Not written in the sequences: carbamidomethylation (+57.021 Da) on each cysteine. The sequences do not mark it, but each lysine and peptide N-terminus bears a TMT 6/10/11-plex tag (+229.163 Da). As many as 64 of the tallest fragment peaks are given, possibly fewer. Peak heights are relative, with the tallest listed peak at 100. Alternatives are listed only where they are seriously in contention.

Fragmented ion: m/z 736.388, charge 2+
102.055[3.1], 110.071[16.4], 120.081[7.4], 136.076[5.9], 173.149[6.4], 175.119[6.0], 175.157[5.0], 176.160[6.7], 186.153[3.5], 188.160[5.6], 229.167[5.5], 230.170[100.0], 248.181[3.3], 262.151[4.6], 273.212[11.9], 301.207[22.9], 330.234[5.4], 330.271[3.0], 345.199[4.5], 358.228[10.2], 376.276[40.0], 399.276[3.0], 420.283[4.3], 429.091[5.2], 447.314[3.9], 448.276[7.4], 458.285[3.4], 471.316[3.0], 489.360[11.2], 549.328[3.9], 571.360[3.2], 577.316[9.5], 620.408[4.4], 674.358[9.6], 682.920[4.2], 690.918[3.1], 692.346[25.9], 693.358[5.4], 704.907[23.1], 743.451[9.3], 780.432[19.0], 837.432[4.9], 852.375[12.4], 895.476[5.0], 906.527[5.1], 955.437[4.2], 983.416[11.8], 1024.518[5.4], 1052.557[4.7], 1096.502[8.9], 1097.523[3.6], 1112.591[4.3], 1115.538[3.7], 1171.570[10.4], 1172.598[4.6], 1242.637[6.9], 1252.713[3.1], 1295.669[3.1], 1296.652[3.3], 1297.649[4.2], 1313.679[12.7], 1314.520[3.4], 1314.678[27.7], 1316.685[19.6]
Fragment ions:
376.276 → y1 +K
489.360 → y2 +L
780.432 → y4 +CM
1171.570 → y7 +FED
301.207 → b1 +A
448.276 → b2 +F
577.316 → b3 +E
692.346 → b4 +D
852.375 → b5 +C
983.416 → b6 +M
1096.502 → b7 +L
273.212 → a1
420.283 → a2
549.328 → a3
102.055 → imm. E
120.081 → imm. F
230.170 → tag ion
Putative peptide: AFEDCMLK [almost certain]
Formula: C59[13C]8H108N12[15N]2O18S2 | Explained intensity: 51% | Measured neutral mass: 1470.761 Da | Order not shown by the fragments: none

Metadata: The biological source of the sample is Rattus norvegicus. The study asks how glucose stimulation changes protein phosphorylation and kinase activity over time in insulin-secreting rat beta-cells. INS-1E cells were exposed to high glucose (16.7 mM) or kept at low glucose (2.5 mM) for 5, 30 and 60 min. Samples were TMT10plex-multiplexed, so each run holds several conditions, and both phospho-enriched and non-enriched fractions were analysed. The sample: strain: INS-1E; material: cell lysate; medium: Krebs-Ringer bicarbonate HEPES buffer; multiplexed conditions: high glucose 16.7 mM and low glucose 2.5 mM at 5, 30 and 60 min. Digestion protease: trypsin. Tandem mass spectra were obtained on LTQ Orbitrap Elite.